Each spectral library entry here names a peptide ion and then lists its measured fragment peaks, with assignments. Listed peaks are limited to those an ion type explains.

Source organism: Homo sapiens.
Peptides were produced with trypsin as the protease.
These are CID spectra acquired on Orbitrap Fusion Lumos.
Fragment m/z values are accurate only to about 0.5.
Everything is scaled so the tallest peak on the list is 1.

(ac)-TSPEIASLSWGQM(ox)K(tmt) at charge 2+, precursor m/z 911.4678
376.33=0.19 "y1"
429.34=0.05 "a4"
457.26=0.10 "b4"
523.43=0.19 "y2"
524.38=0.07 "y2 13C"
552.33=0.04 "b5-H2O"
570.34=0.29 "b5"
623.38=0.07 "b6-H2O"
641.38=0.44 "b6"
651.48=0.21 "y3"
652.48=0.11 "y3 13C"
690.46=0.07 "y4-H2O"
708.52=0.86 "y4"
709.46=0.47 "y4 13C"
728.41=0.14 "b7"
796.91=0.64 "y12++"
823.51=0.70 "b8-H2O"
894.56=0.46 "y5"
928.57=0.10 "b9"
963.52=0.07 "y6-H2O"
964.61=0.10 "y6-NH3"
981.60=1.00 "y6"
1094.66=0.13 "y7"
1096.60=0.21 "b10-H2O"
1163.67=0.05 "y8-H2O"
1164.67=0.08 "y8-NH3"
1171.59=0.06 "b11"
1181.64=0.25 "y8"
1235.65=0.07 "y9-NH3"
1252.70=0.11 "y9"
1446.68=0.06 "b13"
Confidence: very high

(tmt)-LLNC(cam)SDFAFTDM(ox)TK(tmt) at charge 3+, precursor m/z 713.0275
376.30=0.75 "y1"
420.82=0.09 "y5++"
466.75=0.09 "b6++"
477.42=1.00 "y2"
494.35=0.21 "y6++"
540.34=0.27 "b7++"
575.93=0.53 "b8++"
603.50=0.10 "y8++"
624.42=0.19 "y3"
649.47=0.32 "b9++"
699.80=0.56 "b10++"
739.43=0.26 "y4"
757.68=0.13 "b11++"
817.54=0.09 "b5"
831.00=0.45 "b12++"
840.53=0.35 "y5"
872.57=0.20 "b13-H2O++"
881.61=0.73 "b13++"
932.43=0.23 "b6"
969.55=0.10 "y6-H2O"
987.61=0.14 "y6"
1079.67=0.15 "b7"
1150.64=0.50 "b8"
1151.59=0.09 "b8 13C"
1297.71=0.20 "b9"
1398.74=0.08 "b10"
Confidence: very high